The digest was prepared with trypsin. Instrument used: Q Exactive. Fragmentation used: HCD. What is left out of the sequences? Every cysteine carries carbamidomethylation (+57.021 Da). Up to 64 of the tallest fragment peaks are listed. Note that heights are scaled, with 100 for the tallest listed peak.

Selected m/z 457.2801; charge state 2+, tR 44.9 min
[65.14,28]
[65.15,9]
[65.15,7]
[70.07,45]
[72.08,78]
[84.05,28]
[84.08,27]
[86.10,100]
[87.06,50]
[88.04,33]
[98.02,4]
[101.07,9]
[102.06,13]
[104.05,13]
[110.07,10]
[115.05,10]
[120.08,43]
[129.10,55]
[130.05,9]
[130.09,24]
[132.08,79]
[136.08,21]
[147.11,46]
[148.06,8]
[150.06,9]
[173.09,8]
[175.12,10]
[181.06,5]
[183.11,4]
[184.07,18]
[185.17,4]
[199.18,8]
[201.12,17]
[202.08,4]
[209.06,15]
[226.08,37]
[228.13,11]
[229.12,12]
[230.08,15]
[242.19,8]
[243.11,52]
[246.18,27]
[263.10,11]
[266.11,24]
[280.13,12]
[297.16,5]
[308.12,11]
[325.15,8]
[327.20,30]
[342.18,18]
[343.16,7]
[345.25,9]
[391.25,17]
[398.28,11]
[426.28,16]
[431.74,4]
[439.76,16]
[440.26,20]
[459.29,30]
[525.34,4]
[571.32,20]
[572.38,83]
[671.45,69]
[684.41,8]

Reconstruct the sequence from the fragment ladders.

The precursor at m/z 457.2801 with charge 2+ has a neutral mass of 912.546 Da.

y-ion ladder, read starting at the C-terminus, from H2O plus a proton (19.018):
y1 147.11: +128.09 = K
y2 246.18: +99.07 = V
y3 345.25: +99.07 = V
y4 459.29: +114.04 = N
y5 572.38: +113.09 = L/I
y6 671.45: +99.07 = V
Gap between the last y ion and the whole peptide (MH+): 242.10 = possibly N + Q

b series (read from the N-terminus; start 1.007, a proton):
b2 243.11: +242.10 = possibly N + Q
b3 342.18: +99.07 = V

That gives [gap 242.10]VLNVVK; these steps do not settle the rest. Each L may be isoleucine.

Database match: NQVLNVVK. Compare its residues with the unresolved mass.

- NQ: calculated 242.102, observed 242.10
Calculated mass 912.539 Da; observed 912.546 Da.

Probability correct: 99%
Annotated peaks: {"86.10": "L/I immonium", "572.38": "y5", "72.08": "V immonium", "671.45": "y6", "129.10": "y1-18", "243.11": "b2", "87.06": "a1", "147.11": "y1", "226.08": "b2-17", "459.29": "y4", "327.20": "internal-VLN", "84.05": "Q-17 immonium", "246.18": "y2", "84.08": "K-17 immonium", "130.09": "y1-17", "342.18": "b3", "426.28": "internal-VLNV", "228.13": "internal-QV", "345.25": "y3", "101.07": "Q immonium", "325.15": "b3-17"}